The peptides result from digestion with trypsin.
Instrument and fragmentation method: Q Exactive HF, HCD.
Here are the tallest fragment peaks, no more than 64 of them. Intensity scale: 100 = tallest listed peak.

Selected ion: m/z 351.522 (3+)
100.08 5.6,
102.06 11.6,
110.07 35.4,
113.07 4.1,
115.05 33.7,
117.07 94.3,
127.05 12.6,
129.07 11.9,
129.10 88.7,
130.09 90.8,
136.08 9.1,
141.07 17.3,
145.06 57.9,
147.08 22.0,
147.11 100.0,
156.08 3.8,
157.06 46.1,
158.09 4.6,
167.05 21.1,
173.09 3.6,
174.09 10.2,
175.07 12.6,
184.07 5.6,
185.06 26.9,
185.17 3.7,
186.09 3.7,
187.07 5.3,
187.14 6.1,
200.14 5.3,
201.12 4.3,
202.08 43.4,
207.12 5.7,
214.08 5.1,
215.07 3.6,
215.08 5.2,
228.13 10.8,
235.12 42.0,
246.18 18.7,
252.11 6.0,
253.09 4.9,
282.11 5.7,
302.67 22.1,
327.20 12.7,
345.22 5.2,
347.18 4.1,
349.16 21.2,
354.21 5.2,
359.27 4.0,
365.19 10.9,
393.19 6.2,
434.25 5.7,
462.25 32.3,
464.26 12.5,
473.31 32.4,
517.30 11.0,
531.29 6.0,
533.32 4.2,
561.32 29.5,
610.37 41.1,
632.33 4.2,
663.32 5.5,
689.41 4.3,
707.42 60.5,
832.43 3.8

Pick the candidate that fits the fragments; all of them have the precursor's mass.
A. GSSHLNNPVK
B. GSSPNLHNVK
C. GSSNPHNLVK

Option C.

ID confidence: 99%
What each peak is: imm(H) = 110.07, a2+ = 117.07, b2-H2O+ = 127.05, y1-H2O+ = 129.10, y1-NH3+ = 130.09, b2+ = 145.06, internal-SS-CO = 147.08, y1+ = 147.11, internal-SS-H2O = 157.06, internal-SN-CO = 174.09, internal-SS = 175.07, internal-SN-H2O = 184.07, internal-NL-CO = 200.14, internal-SN = 202.08, internal-PH-CO = 207.12, b3-H2O+ = 214.08, internal-NL = 228.13, internal-PH = 235.12, y2+ = 246.18, internal-HN = 252.11, internal-NLV = 327.20, internal-NPH = 349.16, y6++ = 354.21, y3+ = 359.27, internal-HNL = 365.19, internal-PHNL = 462.25, internal-HNLV = 464.26, y4+ = 473.31, internal-PHNLV = 561.32, y5+ = 610.37, y6+ = 707.42